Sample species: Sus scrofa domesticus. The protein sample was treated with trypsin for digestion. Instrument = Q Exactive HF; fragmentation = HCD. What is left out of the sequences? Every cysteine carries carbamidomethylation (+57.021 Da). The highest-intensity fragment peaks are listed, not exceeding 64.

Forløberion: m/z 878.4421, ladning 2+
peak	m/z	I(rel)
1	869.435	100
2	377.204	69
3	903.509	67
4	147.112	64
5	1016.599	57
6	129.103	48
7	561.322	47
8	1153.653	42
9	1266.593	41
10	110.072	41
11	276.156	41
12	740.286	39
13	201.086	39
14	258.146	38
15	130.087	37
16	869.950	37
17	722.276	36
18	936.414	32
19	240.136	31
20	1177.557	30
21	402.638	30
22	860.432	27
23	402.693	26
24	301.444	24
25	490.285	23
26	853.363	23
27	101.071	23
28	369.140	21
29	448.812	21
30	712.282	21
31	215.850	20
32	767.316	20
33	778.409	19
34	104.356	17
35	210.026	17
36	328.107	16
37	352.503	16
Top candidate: EAADSEHLTLQALTEK (99%)
Formula: C74H122N20O29
Calculated mass: 1754.8687 Da
Share of listed intensity explained: 75%
Cleavages seen: 9 of 15
Observed mass: 1754.870 Da
Order taken from the database: E1-A2, A3-E6, T9-Q11
What each peak is: 147.11 is y1 | 276.16 is y2 | 377.20 is y3 | 490.29 is y4 | 561.32 is y5 | 903.51 is y8 | 1016.60 is y9 | 1153.65 is y10 | 778.41 is y14 2+ | 201.09 is b2 | 740.29 is b7 | 853.36 is b8 | 1266.59 is b12 | 129.10 is y1-H2O | 130.09 is y1-NH3 | 258.15 is y2-H2O | 369.14 is b4-H2O | 722.28 is b7-H2O | 936.41 is b9-H2O | 1177.56 is b11-H2O | 869.44 is precursor-H2O 2+ | 101.07 is imm Q | 110.07 is imm H